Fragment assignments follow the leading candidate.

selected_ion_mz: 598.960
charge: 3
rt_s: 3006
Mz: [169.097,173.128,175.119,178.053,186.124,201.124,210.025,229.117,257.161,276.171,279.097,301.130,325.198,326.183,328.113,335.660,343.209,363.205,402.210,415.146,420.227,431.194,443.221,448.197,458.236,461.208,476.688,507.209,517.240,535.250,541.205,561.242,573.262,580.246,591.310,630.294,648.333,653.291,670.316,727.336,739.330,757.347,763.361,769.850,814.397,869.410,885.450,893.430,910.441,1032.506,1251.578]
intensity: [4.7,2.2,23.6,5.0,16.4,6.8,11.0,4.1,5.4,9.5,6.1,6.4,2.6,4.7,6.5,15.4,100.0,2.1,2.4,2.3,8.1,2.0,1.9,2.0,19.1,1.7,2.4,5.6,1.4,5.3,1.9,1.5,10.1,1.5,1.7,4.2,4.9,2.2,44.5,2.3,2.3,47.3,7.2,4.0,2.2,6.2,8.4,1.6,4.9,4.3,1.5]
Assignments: [(175.119, "y1 +R"), (343.209, "y3 +PA"), (458.236, "y4 +D"), (573.262, "y5 +D"), (670.316, "y6 +P"), (335.660, "y6^2"), (757.347, "y7 +S"), (885.450, "y8 +K"), (443.221, "y8^2"), (1032.506, "y9 +F"), (769.850, "y13^2"), (257.161, "b3 +AGK"), (420.227, "b4 +Y"), (535.250, "b5 +D"), (648.333, "b6 +L"), (763.361, "b7 +D"), (325.198, "y3-H2O"), (326.183, "y3-NH3"), (653.291, "y6-NH3"), (739.330, "y7-H2O"), (402.210, "b4-H2O"), (517.240, "b5-H2O"), (169.097, "internal-PA"), (186.124, "internal-GK"), (201.124, "internal-DL-CO"), (229.117, "internal-DL"), (276.171, "internal-FK"), (279.097, "internal-YD"), (328.113, "internal-PDD"), (363.205, "internal-FKS"), (415.146, "internal-SPDD"), (507.209, "internal-YDLD")]
Top hit: AGKYDLDFKSPDDPAR
P(correct): 0.99
Also possible: none found
Chemical formula: C79H119N21O27 | Calculated mass: 1793.8584 Da | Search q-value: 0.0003 | Stretches of unproven order: A1-K3, P14-A15

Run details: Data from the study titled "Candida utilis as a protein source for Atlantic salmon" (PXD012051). Material from Salmo salar was analysed. Experimental condition: material: blood plasma. The protease here was trypsin. The instrument was Q Exactive.